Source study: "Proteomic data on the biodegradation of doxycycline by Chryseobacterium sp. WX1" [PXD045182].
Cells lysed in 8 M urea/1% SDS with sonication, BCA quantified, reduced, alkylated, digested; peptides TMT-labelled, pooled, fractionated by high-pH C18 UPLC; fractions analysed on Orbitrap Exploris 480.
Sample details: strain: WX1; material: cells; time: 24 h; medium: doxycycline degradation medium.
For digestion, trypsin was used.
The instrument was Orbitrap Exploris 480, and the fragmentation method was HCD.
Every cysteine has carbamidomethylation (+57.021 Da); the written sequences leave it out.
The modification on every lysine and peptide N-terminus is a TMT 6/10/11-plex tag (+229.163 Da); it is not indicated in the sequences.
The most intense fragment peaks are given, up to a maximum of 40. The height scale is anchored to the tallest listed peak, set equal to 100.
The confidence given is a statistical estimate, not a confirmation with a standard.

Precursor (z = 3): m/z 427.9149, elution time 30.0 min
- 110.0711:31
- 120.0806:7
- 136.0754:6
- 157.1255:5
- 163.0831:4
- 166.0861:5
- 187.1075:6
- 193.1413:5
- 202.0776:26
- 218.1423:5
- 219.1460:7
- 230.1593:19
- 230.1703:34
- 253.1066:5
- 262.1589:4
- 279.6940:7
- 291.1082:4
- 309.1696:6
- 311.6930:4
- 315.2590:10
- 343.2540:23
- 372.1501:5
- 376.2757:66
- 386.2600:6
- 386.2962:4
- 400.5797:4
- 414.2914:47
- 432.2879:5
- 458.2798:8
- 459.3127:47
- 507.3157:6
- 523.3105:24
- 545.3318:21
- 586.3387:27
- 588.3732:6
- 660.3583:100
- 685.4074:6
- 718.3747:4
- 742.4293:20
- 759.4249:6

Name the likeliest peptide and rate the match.
LAMDVM(ox)K 0.99

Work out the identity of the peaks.
660.36 (b4), 376.28 (y1), 414.29 (b2), 459.31 (y2-CH4SO), 230.17 (tag ion), 523.31 (y2), 343.25 (b1), 545.33 (b3), 230.16 (y2-CH4SO^2), 315.26 (a1), 279.69 (y3-CH4SO^2), 759.42 (b5), 386.30 (a2), 311.69 (y3^2), 262.16 (y2^2)